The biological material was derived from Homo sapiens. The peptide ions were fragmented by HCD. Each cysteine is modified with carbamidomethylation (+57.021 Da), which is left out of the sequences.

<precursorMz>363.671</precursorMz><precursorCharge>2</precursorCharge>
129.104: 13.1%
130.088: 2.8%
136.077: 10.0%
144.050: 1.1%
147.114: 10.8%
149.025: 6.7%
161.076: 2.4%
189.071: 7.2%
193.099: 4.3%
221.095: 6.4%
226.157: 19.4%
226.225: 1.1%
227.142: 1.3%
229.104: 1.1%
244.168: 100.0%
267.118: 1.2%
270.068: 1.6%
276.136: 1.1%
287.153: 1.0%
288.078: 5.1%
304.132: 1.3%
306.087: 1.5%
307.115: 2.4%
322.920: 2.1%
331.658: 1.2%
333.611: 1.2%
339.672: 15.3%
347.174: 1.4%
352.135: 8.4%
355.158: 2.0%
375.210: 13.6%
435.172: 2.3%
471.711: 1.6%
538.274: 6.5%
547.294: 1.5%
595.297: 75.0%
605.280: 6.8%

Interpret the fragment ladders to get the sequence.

In neutral form, the 2+ precursor at m/z 363.671 has a mass of 725.327 Da.

The y-ion series, read from the C-terminus, with a start of 19.018 (water plus a proton):
y1 147.114: +128.096 = K
y2 244.168: +97.054 = P
y3 375.210: +131.042 = M
y4 538.274: +163.064 = Y
y5 595.297: +57.023 = G
From the final y ion to the whole peptide (MH+): 131.04 = M

b-ion series, N-terminus onward, starting at 1.007 (a proton):
b2 189.071: +188.064 = a gap (could be G + M, or S + T, in either order)
b3 352.135: +163.064 = Y
How far from the last b ion to MH+ minus water? 356.19 = an open gap

The matching sequence is MGYMPK, which has a calculated mass of 725.324 Da.

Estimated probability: 99%
Fragment matches: 129.104 y1-H2O, 130.088 y1-NH3, 136.077 imm(Y), 147.114 y1, 161.076 a2, 189.071 b2, 193.099 int(GY-CO), 221.095 int(GY), 226.157 y2-H2O, 227.142 y2-NH3, 229.104 int(MP), 244.168 y2, 352.135 b3, 355.158 precursor-NH3++, 375.210 y3, 538.274 y4, 595.297 y5